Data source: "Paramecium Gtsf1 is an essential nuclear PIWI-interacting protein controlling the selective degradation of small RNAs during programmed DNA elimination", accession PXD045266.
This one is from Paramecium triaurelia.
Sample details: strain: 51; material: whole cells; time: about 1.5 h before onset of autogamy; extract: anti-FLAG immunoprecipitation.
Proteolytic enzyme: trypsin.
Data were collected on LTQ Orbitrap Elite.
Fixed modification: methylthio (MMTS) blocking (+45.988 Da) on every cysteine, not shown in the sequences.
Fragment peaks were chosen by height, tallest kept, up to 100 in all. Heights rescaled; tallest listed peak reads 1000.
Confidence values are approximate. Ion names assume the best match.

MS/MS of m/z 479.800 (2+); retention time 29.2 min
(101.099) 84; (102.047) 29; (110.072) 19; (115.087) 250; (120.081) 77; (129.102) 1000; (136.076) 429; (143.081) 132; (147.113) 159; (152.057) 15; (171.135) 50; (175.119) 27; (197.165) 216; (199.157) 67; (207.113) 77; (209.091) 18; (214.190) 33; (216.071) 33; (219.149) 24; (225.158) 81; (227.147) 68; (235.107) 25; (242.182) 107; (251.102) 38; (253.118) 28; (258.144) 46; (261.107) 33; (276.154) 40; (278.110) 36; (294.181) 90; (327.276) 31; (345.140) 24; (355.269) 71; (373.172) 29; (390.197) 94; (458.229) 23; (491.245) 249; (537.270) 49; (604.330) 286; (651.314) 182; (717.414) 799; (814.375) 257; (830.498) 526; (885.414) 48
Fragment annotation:
y1 147.11
y2 276.15
y3 390.20
y4 491.25
y5 604.33
y6 717.41
y7 830.50
b3 355.27
y1-H2O 129.10
y2-H2O 258.14
y3-NH3 373.17
b2-NH3 225.16
a2 214.19
a3 327.28
int. TNE 345.14
Candidate: KLLITNEK [0.99]
Monoisotopic mass: 957.5859 Da
Cleavages seen: 7 of 7
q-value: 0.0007
Measured neutral mass: 957.585 Da